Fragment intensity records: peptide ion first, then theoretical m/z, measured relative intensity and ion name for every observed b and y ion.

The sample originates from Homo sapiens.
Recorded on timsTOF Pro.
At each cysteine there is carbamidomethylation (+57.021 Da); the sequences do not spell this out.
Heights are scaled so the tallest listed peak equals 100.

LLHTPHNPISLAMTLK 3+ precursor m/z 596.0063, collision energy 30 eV
• Mz 350.200 Int 88 = b6^2
• Mz 361.245 Int 33 = y3
• Mz 407.222 Int 34 = b7^2
• Mz 455.748 Int 48 = b8^2
• Mz 465.282 Int 39 = b4
• Mz 492.285 Int 26 = y4
• Mz 512.290 Int 58 = b9^2
• Mz 544.313 Int 35 = y10^2
• Mz 563.322 Int 100 = y5
• Mz 612.842 Int 54 = y11^2
• Mz 647.867 Int 30 = b12^2
• Mz 661.368 Int 33 = y12^2
• Mz 676.406 Int 22 = y6
• Mz 699.394 Int 39 = b6
• Mz 713.387 Int 47 = b13^2
• Mz 763.438 Int 78 = y7
• Mz 763.911 Int 57 = b14^2
• Mz 780.422 Int 65 = y14^2
• Mz 813.437 Int 32 = b7
• Mz 836.964 Int 5 = y15^2
• Mz 876.522 Int 29 = y8
• Mz 973.575 Int 18 = y9
• Mz 1087.618 Int 13 = y10
• Mz 1321.730 Int 23 = y12

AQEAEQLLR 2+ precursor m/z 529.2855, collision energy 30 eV
• Mz 200.103 Int 35 = b2
• Mz 288.203 Int 23 = y2
• Mz 329.146 Int 22 = b3
• Mz 401.287 Int 22 = y3
• Mz 529.225 Int 10 = b5
• Mz 529.346 Int 18 = y4
• Mz 657.284 Int 29 = b6
• Mz 658.388 Int 53 = y5
• Mz 729.425 Int 99 = y6
• Mz 858.468 Int 100 = y7

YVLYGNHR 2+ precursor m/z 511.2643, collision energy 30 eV
• Mz 263.139 Int 33 = b2
• Mz 376.223 Int 14 = b3
• Mz 483.242 Int 27 = y4
• Mz 646.306 Int 49 = y5
• Mz 759.390 Int 100 = y6
• Mz 858.458 Int 33 = y7

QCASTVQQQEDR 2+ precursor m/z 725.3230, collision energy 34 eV
• Mz 419.188 Int 100 = y3
• Mz 675.306 Int 56 = y5
• Mz 803.364 Int 64 = y6
• Mz 902.433 Int 24 = y7
• Mz 1090.512 Int 58 = y9
• Mz 1161.549 Int 52 = y10